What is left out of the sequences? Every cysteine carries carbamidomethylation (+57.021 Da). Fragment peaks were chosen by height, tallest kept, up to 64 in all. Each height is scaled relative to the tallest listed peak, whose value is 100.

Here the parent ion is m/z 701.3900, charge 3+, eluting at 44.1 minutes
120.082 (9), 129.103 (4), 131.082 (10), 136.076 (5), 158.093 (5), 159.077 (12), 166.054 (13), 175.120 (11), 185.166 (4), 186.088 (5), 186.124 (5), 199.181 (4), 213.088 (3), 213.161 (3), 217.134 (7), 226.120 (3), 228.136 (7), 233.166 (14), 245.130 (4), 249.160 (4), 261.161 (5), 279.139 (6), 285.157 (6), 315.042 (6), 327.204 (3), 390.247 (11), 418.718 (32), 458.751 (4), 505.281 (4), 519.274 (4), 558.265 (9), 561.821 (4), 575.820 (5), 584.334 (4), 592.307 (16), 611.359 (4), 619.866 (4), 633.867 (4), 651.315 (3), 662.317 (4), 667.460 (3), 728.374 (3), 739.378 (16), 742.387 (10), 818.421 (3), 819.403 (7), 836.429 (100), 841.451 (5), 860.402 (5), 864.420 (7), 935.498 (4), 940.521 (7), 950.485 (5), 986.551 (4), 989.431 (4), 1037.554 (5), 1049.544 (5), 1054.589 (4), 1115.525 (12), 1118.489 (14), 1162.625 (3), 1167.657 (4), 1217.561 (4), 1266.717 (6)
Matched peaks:
- 836.429: y7
- 418.718: y7++
- 739.378: y6
- 592.307: y5
- 233.166: a2
- 390.247: y3
- 175.120: y1
- 120.082: immonium F
- 819.403: y7-NH3
- 940.521: b8
- 217.134: internal-PF-CO
- 228.136: internal-LN
- 1266.717: b11
- 158.093: y1-NH3
- 261.161: b2
- 575.820: b10-NH3++
- 1049.544: y9
- 935.498: y8
- 584.334: b10++
- 245.130: internal-PF
- 662.317: internal-PFSDSK
- 633.867: b11++
- 185.166: internal-LV-CO
- 1167.657: b10
- 818.421: y7-H2O
- 327.204: internal-VLN
- 1162.625: y10
- 213.161: internal-LV
- 728.374: b6
Candidates, best first:
1. LFDSHKLVLNVPFSDSKR: 99%
Modifications: none
Mass error: +7.7 ppm
Protein match: Protein-arginine deiminase type-1 (PADI1, Q9ULC6)
Species: Homo sapiens
Neutral mass: 2101.148 Da
Residues whose order the peaks leave open: L1-F2, D3-K6, L7-V8, S14-D15, S16-K17

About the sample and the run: The sample comes from Homo sapiens. Proteins were digested with trypsin. Peptide fragmentation: HCD.